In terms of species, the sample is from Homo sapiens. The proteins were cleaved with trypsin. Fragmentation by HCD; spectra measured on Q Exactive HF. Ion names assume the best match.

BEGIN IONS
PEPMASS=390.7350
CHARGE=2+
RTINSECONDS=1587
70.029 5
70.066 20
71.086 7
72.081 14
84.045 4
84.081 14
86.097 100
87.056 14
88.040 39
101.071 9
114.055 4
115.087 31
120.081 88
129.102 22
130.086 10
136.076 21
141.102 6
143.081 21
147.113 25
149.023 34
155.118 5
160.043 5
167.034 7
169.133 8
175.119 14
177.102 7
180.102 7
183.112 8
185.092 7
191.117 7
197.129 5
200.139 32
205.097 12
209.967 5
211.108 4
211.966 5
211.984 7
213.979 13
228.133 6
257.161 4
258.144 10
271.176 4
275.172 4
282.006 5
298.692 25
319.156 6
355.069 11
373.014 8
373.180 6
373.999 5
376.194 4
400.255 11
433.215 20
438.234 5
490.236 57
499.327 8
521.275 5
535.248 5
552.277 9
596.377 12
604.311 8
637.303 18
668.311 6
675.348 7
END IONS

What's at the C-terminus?
Lysine, written K.

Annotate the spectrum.
147.113 = y1 +K | 400.255 = y4 +GPV | 499.327 = y5 +V | 596.377 = y6 +P | 298.692 = y6++ | 114.055 = b1 +(ac)-A | 185.092 = b2 +A | 438.234 = b5 +PVG | 129.102 = y1-H2O | 130.086 = y1-NH3 | 70.066 = imm P | 72.081 = imm V | 84.081 = imm K-NH3

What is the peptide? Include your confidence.
(ac)-AAPVGPVK (0.99)
Likely interfering peptide: AAFGGSGGR, 2+, precursor 390.19. Ions: 143.081 = b2 | 175.119 = y1 | 376.194 = y4 | 433.215 = y5 | 490.236 = y6 | 637.303 = y7